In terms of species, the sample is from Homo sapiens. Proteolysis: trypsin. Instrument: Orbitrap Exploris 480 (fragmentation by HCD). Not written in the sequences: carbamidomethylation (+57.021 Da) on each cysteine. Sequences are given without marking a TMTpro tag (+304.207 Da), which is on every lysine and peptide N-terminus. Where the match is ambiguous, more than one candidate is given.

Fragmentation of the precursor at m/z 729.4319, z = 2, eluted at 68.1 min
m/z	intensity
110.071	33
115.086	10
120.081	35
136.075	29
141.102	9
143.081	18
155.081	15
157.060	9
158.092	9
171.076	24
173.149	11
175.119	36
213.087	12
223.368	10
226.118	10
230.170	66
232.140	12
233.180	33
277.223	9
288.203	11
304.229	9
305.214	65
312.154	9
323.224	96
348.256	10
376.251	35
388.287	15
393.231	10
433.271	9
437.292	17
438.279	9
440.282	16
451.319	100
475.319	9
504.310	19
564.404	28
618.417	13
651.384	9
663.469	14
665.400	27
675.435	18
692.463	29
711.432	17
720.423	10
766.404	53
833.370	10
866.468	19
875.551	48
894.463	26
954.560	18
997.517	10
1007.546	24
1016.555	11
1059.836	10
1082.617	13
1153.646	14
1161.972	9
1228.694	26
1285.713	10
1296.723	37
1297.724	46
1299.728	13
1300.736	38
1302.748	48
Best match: AGAFDQLK
How sure: 99%
Modifications: only the fixed ones
Formula: C54[13C]14H110N12[15N]4O18
Theoretical neutral mass: 1456.8535 Da
Backbone bonds with an ion: 7 of 7
Protein match: Signal recognition particle subunit SRP54 (SRP54, P61011)
Location: 142-149
Organism: Homo sapiens
Observed mass: 1456.849 Da
Residues whose order the peaks leave open: none
Ions assigned:
110.071	33	?
115.086	10	?
120.081	35	F immonium
136.075	29	?
141.102	9	?
143.081	18	?
155.081	15	?
157.060	9	?
158.092	9	?
171.076	24	?
173.149	11	?
175.119	36	?
213.087	12	?
223.368	10	?
226.118	10	?
230.170	66	?
232.140	12	?
233.180	33	?
277.223	9	?
288.203	11	?
304.229	9	?
305.214	65	tag ion
312.154	9	?
323.224	96	?
348.256	10	a1
376.251	35	b1
388.287	15	?
393.231	10	?
433.271	9	b2
437.292	17	?
438.279	9	?
440.282	16	?
451.319	100	y1
475.319	9	?
504.310	19	b3
564.404	28	y2
618.417	13	?
651.384	9	b4
663.469	14	?
665.400	27	?
675.435	18	y3-NH3
692.463	29	y3
711.432	17	?
720.423	10	parent-H2O++
766.404	53	b5
833.370	10	?
866.468	19	a6
875.551	48	?
894.463	26	b6
954.560	18	y5
997.517	10	?
1007.546	24	b7
1016.555	11	?
1059.836	10	?
1082.617	13	y7
1153.646	14	?
1161.972	9	?
1228.694	26	?
1285.713	10	?
1296.723	37	?
1297.724	46	?
1299.728	13	?
1300.736	38	?
1302.748	48	?